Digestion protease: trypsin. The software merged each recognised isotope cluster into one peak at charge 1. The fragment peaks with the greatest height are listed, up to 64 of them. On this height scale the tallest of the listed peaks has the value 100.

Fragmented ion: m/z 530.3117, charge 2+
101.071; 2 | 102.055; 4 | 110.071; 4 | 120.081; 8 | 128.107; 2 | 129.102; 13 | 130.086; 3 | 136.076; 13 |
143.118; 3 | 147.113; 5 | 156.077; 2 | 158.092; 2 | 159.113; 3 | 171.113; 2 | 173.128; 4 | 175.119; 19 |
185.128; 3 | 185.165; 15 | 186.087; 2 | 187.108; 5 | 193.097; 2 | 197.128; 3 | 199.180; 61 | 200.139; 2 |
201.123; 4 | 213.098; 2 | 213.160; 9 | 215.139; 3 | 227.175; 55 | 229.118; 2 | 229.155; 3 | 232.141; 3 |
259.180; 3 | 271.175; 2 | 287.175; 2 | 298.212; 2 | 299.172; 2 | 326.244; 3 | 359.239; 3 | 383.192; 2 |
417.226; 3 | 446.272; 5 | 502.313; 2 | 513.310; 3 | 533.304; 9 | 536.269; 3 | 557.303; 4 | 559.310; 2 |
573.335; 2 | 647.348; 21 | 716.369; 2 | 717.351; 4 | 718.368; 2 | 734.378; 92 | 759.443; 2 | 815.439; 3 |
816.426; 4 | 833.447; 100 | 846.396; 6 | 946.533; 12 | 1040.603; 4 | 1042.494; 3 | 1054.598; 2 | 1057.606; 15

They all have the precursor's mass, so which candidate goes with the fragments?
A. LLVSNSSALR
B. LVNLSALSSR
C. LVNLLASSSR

A
Count of matched b and y ions: 11 for A, 4 for B and 3 for C.

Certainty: firm
Assigned peaks: [(175.119, "y1"), (359.239, "y3"), (446.272, "y4"), (533.304, "y5"), (647.348, "y6"), (734.378, "y7"), (833.447, "y8"), (417.226, "y8²⁺"), (946.533, "y9"), (227.175, "b2"), (326.244, "b3"), (158.092, "y1-NH3"), (271.175, "y2-NH3"), (716.369, "y7-H2O"), (717.351, "y7-NH3"), (815.439, "y8-H2O"), (816.426, "y8-NH3"), (199.180, "a2"), (159.113, "internal-VS-CO"), (185.128, "internal-AL"), (185.165, "internal-LV-CO"), (187.108, "internal-VS"), (213.160, "internal-LV")]